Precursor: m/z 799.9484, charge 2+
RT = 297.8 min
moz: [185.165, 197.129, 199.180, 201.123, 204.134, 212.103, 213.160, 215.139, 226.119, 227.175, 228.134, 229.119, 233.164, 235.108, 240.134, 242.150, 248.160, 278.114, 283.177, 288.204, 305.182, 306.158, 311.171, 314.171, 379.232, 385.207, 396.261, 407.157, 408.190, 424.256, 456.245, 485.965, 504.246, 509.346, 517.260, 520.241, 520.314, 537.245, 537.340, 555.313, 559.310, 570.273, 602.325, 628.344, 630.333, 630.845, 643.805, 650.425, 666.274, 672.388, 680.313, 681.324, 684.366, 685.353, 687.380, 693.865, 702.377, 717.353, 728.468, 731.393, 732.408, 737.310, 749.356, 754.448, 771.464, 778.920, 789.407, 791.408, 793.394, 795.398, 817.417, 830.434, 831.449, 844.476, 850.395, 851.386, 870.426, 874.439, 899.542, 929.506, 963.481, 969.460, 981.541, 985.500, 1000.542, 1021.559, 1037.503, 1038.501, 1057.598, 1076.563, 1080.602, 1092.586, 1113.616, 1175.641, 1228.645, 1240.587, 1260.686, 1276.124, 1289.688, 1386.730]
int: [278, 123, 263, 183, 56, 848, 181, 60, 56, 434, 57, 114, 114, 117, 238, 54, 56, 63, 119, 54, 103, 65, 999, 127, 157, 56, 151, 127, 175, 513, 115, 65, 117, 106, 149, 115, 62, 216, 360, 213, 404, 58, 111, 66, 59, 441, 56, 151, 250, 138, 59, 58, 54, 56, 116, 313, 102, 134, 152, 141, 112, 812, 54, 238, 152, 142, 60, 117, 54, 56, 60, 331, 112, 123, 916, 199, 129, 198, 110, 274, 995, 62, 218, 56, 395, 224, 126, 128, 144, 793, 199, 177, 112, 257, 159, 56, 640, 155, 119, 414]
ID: VLPNVLLIAEEC(+57.02)TK, probability 99%
Calculated monoisotopic mass: 1597.8749 Da | Error: +4.6 ppm | Order not fixed by the main ion series: V1-L2, T13-K14
What each peak is: 185.17 [a2] | 213.16 [b2] | 248.16 [y2] | 311.17 [int. PNV] | 314.17 [int. IAE] | 396.26 [a4] | 408.19 [y3] | 424.26 [b4] | 537.34 [int. PNVLL] | 650.43 [int. PNVLLI] | 666.27 [y5] | 685.35 [y12-NH3++] | 693.87 [y12++] | 737.31 [y6] | 850.40 [y7] | 963.48 [y8] | 1076.56 [y9] | 1175.64 [y10] | 1289.69 [y11] | 1386.73 [y12]

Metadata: Organism(s): Homo sapiens. Sample conditions: material: cell lysate tryptic digest; method: 1D RP UHPLC-MS/MS, 480 min gradient. Fragmented by HCD.